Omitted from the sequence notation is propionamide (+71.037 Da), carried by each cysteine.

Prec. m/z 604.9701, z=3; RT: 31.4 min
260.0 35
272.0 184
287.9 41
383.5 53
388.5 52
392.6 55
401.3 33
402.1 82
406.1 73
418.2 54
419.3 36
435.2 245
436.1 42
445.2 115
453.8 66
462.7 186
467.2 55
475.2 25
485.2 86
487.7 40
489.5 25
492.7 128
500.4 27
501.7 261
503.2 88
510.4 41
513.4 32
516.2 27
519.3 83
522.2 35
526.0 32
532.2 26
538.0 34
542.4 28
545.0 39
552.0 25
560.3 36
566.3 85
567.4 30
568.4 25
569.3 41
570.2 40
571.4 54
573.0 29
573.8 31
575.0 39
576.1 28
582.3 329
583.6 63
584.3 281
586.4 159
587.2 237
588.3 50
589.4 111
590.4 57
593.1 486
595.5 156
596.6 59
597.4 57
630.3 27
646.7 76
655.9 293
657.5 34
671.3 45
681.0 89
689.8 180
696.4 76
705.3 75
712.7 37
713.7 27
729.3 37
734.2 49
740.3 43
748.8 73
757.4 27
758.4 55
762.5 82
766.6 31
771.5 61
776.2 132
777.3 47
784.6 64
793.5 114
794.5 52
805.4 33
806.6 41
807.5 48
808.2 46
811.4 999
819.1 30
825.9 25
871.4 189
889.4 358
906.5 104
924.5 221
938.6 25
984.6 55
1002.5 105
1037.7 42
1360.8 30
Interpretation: SGTASVVCLLN[Deamidated]NFYPR
ID confidence: 0.90
Next best: SGTASVVCLLNN[Deamidated]FYPR (0.05)
The fragments leave the site open.
Molecular formula: C80H125N21O25S; Calculated monoisotopic mass: 1811.8876 Da; Share of listed intensity explained: 52%; Residues whose order the peaks leave open: S1-S5, V7-C8, N11-N12, Y14-R16
Fragment assignments (first sequence):
418.2: y3-NH3
435.2: y3
436.1: y3 M+1
445.2: b9^2
462.7: y7^2
485.2: b6-H2O
492.7: b10-H2O^2
501.7: b10^2
503.2: b6
519.3: y8^2
582.3: y4
584.3: b7-H2O
655.9: y10^2
681.0: b13-H2O^2
689.8: b13^2
705.3: y11^2
762.5: b14-H2O^2
776.2: b8
777.3: b8 M+1
811.4: y6
871.4: b9-H2O
889.4: b9
906.5: y7-H2O
924.5: y7
1002.5: b10

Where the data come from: Species of origin: Homo sapiens. Enzyme: trypsin. Fragmentation by CID; spectra measured on LTQ Orbitrap Velos. Low-resolution MS/MS; allow 0.5 m/z on fragment masses.